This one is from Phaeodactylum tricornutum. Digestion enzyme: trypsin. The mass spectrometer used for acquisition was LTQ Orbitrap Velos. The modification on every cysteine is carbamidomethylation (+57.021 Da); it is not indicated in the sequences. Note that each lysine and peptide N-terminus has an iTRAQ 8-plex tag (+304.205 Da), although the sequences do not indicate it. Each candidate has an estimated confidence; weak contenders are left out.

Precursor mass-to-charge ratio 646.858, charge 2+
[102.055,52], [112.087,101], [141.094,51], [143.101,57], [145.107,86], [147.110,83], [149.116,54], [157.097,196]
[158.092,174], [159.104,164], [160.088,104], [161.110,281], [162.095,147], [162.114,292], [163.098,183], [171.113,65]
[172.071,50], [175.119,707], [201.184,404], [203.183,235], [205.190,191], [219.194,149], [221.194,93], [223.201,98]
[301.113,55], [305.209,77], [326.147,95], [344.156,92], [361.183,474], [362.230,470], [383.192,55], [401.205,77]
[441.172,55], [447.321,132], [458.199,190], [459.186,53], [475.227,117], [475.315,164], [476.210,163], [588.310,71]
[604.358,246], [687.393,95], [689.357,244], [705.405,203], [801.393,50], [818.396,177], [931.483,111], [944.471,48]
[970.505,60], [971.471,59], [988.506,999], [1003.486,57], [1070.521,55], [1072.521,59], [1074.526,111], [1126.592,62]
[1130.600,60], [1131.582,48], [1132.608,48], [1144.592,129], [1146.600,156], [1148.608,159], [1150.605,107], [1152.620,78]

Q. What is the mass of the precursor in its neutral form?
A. Using (m/z − 1.00728) × 2, the mass is 1291.701 Da.

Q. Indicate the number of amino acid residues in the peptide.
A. It contains 9 residues.

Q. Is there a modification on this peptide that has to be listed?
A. No reportable modification.

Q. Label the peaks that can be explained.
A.
175.119	y(1) +R
361.183	y(3) +GE
475.227	y(4) +N
588.310	y(5) +I
689.357	y(6) +T
818.396	y(7) +E
931.483	y(8) +I
362.230	b(1) +G
475.315	b(2) +I
604.358	b(3) +E
705.405	b(4) +T
158.092	y(1)-NH3
344.156	y(3)-NH3
458.199	y(4)-NH3
687.393	b(4)-H2O
447.321	a(2)
301.113	int NGE
102.055	imm(E)
112.087	imm(R-NH3)

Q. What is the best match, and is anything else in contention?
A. GIETINGER [0.99]

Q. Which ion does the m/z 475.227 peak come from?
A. m/z 475.227 is identified as y(4), representing the last 4 residues (NGER), charge 1+.

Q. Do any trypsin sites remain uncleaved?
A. No, none.